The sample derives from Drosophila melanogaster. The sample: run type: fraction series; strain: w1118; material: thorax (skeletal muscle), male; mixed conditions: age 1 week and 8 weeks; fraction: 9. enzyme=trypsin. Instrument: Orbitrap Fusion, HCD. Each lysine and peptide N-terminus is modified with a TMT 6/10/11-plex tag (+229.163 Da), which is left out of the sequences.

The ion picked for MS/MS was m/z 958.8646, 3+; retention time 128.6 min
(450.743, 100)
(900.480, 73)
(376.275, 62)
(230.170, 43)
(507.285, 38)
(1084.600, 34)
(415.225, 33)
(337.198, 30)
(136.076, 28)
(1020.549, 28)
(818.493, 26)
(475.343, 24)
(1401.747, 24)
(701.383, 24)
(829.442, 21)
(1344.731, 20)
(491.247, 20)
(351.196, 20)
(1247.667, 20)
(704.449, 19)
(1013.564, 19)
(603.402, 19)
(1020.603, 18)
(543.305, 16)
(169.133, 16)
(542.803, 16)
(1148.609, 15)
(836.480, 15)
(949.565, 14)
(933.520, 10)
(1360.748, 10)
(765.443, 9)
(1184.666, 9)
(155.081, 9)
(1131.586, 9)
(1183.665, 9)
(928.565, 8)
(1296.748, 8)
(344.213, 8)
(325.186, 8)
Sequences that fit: {"NM(ox)PIQAIAYLIGPVQSDNTQVK": "high"}
Modifications: oxidation on M2
Molecular formula: C122[13C]8H214N30[15N]2O38S
Calculated mass: 2873.5727 Da
Mass error: -0.2 ppm
Explained intensity: 69%
Backbone bonds with an ion: 19 of 21
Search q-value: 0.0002
Taxon: Drosophila melanogaster
Peak assignments:
(450.743, 100) <?>
(900.480, 73) <b6>
(376.275, 62) <y1>
(230.170, 43) <intact tag>
(507.285, 38) <?>
(1084.600, 34) <b8>
(415.225, 33) <?>
(337.198, 30) <?>
(136.076, 28) <imm Y>
(1020.549, 28) <y7>
(818.493, 26) <y5>
(475.343, 24) <y2>
(1401.747, 24) <y11>
(701.383, 24) <b4>
(829.442, 21) <b5>
(1344.731, 20) <y10>
(491.247, 20) <b2>
(351.196, 20) <?>
(1247.667, 20) <b9>
(704.449, 19) <y4>
(1013.564, 19) <b7>
(603.402, 19) <y3>
(1020.603, 18) <b8-CH4SO>
(543.305, 16) <?>
(169.133, 16) <?>
(542.803, 16) <?>
(1148.609, 15) <y8>
(836.480, 15) <b6-CH4SO>
(949.565, 14) <b7-CH4SO>
(933.520, 10) <y6>
(1360.748, 10) <b10>
(765.443, 9) <b5-CH4SO>
(1184.666, 9) <?>
(155.081, 9) <internal-GP>
(1131.586, 9) <y8-NH3>
(1183.665, 9) <y20-H2O++>
(928.565, 8) <?>
(1296.748, 8) <b10-CH4SO>
(344.213, 8) <b1>
(325.186, 8) <internal-PVQ>